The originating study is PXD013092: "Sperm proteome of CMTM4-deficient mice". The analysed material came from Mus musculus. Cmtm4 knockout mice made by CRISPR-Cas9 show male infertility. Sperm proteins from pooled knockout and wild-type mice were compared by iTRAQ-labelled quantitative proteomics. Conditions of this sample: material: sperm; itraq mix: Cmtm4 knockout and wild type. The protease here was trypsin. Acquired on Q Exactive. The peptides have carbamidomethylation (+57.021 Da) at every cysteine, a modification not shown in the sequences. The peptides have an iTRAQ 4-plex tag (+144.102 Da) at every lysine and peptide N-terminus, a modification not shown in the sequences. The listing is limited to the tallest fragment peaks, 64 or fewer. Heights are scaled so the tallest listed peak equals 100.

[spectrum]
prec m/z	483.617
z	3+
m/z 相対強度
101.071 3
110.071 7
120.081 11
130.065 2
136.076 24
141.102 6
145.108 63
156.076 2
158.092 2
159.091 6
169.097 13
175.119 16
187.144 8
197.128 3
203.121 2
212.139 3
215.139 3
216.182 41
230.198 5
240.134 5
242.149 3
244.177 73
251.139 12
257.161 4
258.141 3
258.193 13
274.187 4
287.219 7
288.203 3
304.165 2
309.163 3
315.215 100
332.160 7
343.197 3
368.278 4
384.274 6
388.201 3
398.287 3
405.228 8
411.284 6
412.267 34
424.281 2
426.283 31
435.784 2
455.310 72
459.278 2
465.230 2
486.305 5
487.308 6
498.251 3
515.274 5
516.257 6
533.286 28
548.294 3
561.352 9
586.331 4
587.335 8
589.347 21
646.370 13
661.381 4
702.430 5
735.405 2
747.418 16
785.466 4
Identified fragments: 145.108 intact tag; 426.283 b3; 533.286 y4; 136.076 immonium Y; 589.347 b4; 175.119 y1; 747.418 y6; 646.370 y5; 258.193 b1; 561.352 a4; 405.228 y3; 332.160 internal PAY; 516.257 y4-NH3; 230.198 a1; 702.430 b5; 515.274 y4-H2O; 257.161 y2-NH3; 785.466 b6-H2O; 274.187 y2; 398.287 a3; 388.201 y3-NH3; 343.197 internal TIQ; 101.071 immonium Q; 158.092 y1-NH3
First choice: LPAYLTIQMVR
Probability correct: 0.99
Runners-up: none
Molecular formula: C64[13C]3H113N16[15N]O16S; Monoisotopic mass: 1447.8343 Da; Backbone bonds with an ion: 9 of 10; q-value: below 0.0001; Protein's organism: Mus musculus